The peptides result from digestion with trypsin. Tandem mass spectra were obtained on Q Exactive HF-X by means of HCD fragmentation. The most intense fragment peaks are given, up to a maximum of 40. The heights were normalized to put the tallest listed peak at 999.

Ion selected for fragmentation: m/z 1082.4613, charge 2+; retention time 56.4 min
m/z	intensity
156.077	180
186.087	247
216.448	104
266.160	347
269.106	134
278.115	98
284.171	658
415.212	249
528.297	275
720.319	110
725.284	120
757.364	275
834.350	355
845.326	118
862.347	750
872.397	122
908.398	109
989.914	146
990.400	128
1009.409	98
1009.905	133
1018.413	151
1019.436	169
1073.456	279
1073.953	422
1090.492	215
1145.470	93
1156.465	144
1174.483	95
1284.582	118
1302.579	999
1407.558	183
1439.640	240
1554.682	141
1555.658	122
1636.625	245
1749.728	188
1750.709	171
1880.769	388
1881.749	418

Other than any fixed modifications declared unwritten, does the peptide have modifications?
The answer is no.

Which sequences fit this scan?
GQYNFDHPDAFDNDLMHK, probability 99%

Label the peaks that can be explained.
| m/z | ion |
|---|---|
| 284.171 | y2 |
| 415.212 | y3 |
| 528.297 | y4 |
| 757.364 | y6 |
| 872.397 | y7 |
| 1090.492 | y9 |
| 1302.579 | y11 |
| 1439.640 | y12 |
| 720.319 | y12^2 |
| 1554.682 | y13 |
| 908.398 | y15^2 |
| 989.914 | y16^2 |
| 186.087 | b2 |
| 725.284 | b6 |
| 862.347 | b7 |
| 1145.470 | b10 |
| 1407.558 | b12 |
| 1636.625 | b14 |
| 1749.728 | b15 |
| 1880.769 | b16 |
| 1009.409 | b17^2 |
| 266.160 | y2-H2O |
| 1284.582 | y11-H2O |
| 845.326 | b7-NH3 |
| 834.350 | a7 |
| 1073.456 | prec-H2O^2 |
| 1073.953 | prec-NH3^2 |
| 269.106 | internal MH |
| 278.115 | internal YN |
| 1009.905 | b17^2+i |

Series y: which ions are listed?
y2, y3, y4, y6, y7, y9, y11, y12, y13, y15 and y16.

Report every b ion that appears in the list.
b2, b6, b7, b10, b12, b14, b15, b16 and b17.